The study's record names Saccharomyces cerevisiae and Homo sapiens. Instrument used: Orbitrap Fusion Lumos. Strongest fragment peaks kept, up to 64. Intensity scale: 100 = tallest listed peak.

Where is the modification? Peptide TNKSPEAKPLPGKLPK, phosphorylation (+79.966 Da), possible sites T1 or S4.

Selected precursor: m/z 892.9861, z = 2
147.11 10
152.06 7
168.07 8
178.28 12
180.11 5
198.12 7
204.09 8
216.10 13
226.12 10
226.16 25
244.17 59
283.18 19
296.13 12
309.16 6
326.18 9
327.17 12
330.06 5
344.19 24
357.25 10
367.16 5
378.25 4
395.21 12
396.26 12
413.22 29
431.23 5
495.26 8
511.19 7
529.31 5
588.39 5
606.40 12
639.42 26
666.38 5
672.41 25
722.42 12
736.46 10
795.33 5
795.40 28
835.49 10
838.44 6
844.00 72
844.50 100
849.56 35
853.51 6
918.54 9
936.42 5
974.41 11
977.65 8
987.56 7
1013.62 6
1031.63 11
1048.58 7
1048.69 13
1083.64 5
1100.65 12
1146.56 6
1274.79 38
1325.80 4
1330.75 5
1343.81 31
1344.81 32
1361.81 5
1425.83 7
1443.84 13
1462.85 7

The modified site is S4, giving TNKS(ph)PEAKPLPGKLPK. A modification at S4 accounts for b2 at 216.10 and b3 at 344.19, whereas one at T1 does not.

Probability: 99%
Annotated peaks:
* 147.11 = y1
* 216.10 = b2
* 226.16 = y2-H2O
* 244.17 = y2
* 283.18 = internal-PGK
* 326.18 = b3-H2O
* 327.17 = b3-NH3
* 344.19 = b3
* 357.25 = y3
* 396.26 = internal-LPGK
* 413.22 = b4-H3PO4
* 511.19 = b4
* 606.40 = internal-PLPGKL
* 639.42 = y6
* 672.41 = y13-H3PO4++
* 722.42 = b14-H3PO4++
* 736.46 = y14-H3PO4++
* 838.44 = b8-H3PO4
* 844.00 = prec-H3PO4++
* 844.50 = prec-H3PO4++ isotope
* 849.56 = y8
* 936.42 = b8
* 977.65 = y9
* 1048.58 = b10-H3PO4
* 1048.69 = y10
* 1146.56 = b10
* 1274.79 = y12
* 1330.75 = b13-H3PO4
* 1343.81 = y13-H3PO4
* 1344.81 = y13-H3PO4 isotope
* 1443.84 = b14-H3PO4